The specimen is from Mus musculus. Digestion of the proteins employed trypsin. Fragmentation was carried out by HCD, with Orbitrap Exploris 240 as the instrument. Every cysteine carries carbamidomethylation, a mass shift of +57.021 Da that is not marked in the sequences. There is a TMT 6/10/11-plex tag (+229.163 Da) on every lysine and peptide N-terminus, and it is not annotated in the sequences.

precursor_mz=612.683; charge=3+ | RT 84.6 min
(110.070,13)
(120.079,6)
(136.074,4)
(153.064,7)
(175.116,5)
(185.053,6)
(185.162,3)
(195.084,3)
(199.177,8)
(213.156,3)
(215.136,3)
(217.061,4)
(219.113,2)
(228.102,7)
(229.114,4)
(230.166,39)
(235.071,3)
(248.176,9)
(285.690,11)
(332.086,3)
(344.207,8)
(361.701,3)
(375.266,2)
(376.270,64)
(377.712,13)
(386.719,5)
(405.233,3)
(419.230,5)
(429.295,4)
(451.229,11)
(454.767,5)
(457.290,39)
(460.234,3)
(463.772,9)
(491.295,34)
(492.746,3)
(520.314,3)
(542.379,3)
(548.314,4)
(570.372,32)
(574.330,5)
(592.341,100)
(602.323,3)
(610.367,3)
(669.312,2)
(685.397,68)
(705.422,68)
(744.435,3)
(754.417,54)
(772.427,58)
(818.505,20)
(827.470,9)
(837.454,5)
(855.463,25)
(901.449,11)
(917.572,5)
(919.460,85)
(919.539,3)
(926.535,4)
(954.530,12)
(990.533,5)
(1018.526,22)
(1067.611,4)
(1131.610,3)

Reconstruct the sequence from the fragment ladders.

The precursor has m/z 612.683 and charge 3+, which gives a neutral mass of 1835.027 Da.

y ladder from the C-terminus, baseline water + proton = 19.018:
y1 376.270: +357.252 = K(+229.16)
y2 491.295: +115.025 = D
y3 592.341: +101.046 = T
y4 705.422: +113.081 = L/I
y5 818.505: +113.083 = L/I
y6 917.572: +99.067 = V
Beyond the last y ion, up to the whole peptide (MH+): 918.46 = residues left unassigned

The b-ion series, read from the N-terminus, with a start of 1.007 (one proton):
b1 344.207: +343.200 = N with the terminal +229.16
b2 457.290: +113.083 = L/I
b3 570.372: +113.082 = L/I
b4 685.397: +115.025 = D
b5 772.427: +87.030 = S
b6 919.460: +147.033 = M(+15.99)
b7 1018.526: +99.066 = V
b8 1131.610: +113.084 = L/I

Match = NLLDSM(+15.99)VLITDK, mass (calc.) = 1835.048 Da. Note that the steps do not separate L from I.

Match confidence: 99%
Peaks accounted for: 376.270 [y1+] | 491.295 [y2+] | 592.341 [y3+] | 705.422 [y4+] | 818.505 [y5+] | 917.572 [y6+] | 344.207 [b1+] | 457.290 [b2+] | 570.372 [b3+] | 685.397 [b4+] | 772.427 [b5+] | 919.460 [b6+] | 1018.526 [b7+] | 1131.610 [b8+] | 574.330 [y3-H2O+] | 754.417 [b5-H2O+] | 855.463 [b6-CH4SO+] | 901.449 [b6-H2O+] | 954.530 [b7-CH4SO+] | 1067.611 [b8-CH4SO+] | 429.295 [a2+] | 542.379 [a3+] | 744.435 [a5+] | 990.533 [a7+] | 185.162 [VL-CO internal] | 213.156 [VL internal] | 215.136 [IT internal] | 217.061 [SM(+15.99)-H2O internal] | 229.114 [LD internal] | 235.071 [SM(+15.99) internal] | 230.166 [cleaved tag]